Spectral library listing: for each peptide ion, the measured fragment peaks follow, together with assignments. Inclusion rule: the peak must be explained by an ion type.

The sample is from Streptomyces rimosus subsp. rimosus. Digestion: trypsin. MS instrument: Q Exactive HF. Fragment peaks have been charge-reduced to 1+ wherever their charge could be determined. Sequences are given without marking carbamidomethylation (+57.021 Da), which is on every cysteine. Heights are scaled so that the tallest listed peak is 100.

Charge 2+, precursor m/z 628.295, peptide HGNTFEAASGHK
(110.072, 100) = imm(H)
(129.102, 13) = y1-H2O
(130.085, 4) = y1-NH3
(147.113, 8) = y1
(167.093, 6) = a2
(195.088, 31) = b2
(266.160, 3) = y2-H2O
(284.172, 6) = y2
(291.121, 5) = b3-H2O
(341.194, 6) = y3
(428.227, 7) = y4
(499.260, 4) = y5
(570.309, 7) = y6
(828.370, 6) = b8
(846.408, 5) = y8
(972.418, 12) = b10
(1061.509, 4) = y10
(1118.539, 15) = y11
Assignment confidence: very high

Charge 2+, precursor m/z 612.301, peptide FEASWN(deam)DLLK
(86.097, 50) = imm(L/I)
(88.040, 2) = imm(D)
(102.056, 12) = imm(E)
(120.081, 100) = imm(F)
(129.103, 10) = y1-H2O
(130.087, 4) = y1-NH3
(147.113, 11) = y1
(159.078, 4) = AS internal
(159.093, 11) = imm(W)
(249.124, 57) = a2
(260.198, 6) = y2
(274.121, 3) = SW internal
(277.119, 38) = b2
(344.146, 8) = N(deam)DL internal
(348.156, 4) = b3
(373.283, 10) = y3
(488.311, 12) = y4
(603.338, 23) = y5
(789.420, 12) = y6
(876.451, 13) = y7
(929.469, 2) = y8-H2O
(947.485, 26) = y8
(1076.524, 5) = y9
Assignment confidence: very high

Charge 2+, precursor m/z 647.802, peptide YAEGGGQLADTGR
(102.056, 16) = imm(E)
(136.076, 100) = imm(Y)
(158.093, 14) = y1-NH3
(175.119, 77) = y1
(207.113, 91) = a2
(235.108, 57) = b2
(258.109, 42) = AEG internal
(333.188, 55) = y3
(448.216, 26) = y4
(519.254, 53) = y5
(632.338, 43) = y6
(817.414, 28) = y8
(874.438, 27) = y9
(931.461, 93) = y10
(1060.502, 50) = y11
Assignment confidence: very high